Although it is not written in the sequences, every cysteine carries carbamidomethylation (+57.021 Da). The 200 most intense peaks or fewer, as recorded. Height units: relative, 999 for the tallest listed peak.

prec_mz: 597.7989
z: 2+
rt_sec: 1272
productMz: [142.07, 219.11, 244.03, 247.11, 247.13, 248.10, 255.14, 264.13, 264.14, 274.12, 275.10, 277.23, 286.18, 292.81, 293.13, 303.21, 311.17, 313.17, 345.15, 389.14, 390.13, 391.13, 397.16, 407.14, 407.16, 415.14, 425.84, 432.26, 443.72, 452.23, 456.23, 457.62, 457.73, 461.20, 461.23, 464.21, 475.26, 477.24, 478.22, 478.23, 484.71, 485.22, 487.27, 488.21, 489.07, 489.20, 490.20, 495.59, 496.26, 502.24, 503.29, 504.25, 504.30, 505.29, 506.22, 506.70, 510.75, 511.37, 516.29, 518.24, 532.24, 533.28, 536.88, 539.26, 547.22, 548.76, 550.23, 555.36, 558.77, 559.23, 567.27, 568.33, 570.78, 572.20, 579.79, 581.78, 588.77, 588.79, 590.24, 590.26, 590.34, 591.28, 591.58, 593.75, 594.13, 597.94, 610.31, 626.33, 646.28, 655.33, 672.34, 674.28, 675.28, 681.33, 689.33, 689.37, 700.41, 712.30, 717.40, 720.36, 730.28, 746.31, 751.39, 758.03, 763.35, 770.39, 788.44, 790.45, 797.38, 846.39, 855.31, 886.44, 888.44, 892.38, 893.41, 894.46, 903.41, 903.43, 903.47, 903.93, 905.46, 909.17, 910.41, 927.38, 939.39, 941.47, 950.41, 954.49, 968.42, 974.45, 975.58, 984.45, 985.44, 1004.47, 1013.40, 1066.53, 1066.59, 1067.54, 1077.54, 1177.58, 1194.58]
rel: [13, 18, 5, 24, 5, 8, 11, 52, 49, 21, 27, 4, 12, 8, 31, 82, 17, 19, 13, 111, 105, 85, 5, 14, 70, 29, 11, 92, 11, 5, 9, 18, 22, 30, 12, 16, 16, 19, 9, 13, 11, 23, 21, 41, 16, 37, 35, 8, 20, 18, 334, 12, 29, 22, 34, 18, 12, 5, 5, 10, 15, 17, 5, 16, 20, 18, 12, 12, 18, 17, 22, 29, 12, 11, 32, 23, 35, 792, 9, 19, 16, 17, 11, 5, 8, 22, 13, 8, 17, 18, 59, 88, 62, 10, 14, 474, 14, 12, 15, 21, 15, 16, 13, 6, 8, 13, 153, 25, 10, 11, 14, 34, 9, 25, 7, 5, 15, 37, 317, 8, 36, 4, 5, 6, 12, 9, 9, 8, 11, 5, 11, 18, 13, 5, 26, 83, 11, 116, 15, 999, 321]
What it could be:
- QYDVWAEKR - 99%
Mods: none; Formula: C54H79N15O16; Calculated monoisotopic mass: 1193.5829 Da; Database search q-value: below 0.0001; Protein's organism: Caulobacter vibrioides; Measured neutral mass: 1193.583 Da; Order not fixed by the main ion series: none
Ion assignments:
303.21  y2
432.26  y3
503.29  y4
689.37  y5
788.44  y6
903.47  y7
452.23  y7++
1066.53  y8
407.16  b3
506.22  b4
763.35  b6
892.38  b7
510.75  b8++
286.18  y2-NH3
672.34  y5-NH3
886.44  y7-NH3
443.72  y7-NH3++
274.12  b2-H2O
275.10  b2-NH3
389.14  b3-H2O
390.13  b3-NH3
488.21  b4-H2O
489.20  b4-NH3
674.28  b5-H2O
746.31  b6-NH3
502.24  b8-NH3++
264.14  a2
588.79  parent-H2O++
1194.58  parent
675.28  b5-H2O M+1

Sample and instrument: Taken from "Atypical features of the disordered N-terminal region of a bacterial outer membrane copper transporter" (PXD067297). The sample derives from Caulobacter vibrioides NA1000. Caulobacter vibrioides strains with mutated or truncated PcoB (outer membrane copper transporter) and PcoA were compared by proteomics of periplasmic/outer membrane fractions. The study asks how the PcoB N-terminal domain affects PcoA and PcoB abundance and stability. Enzymatic digestion was performed using trypsin. The data come from timsTOF Pro.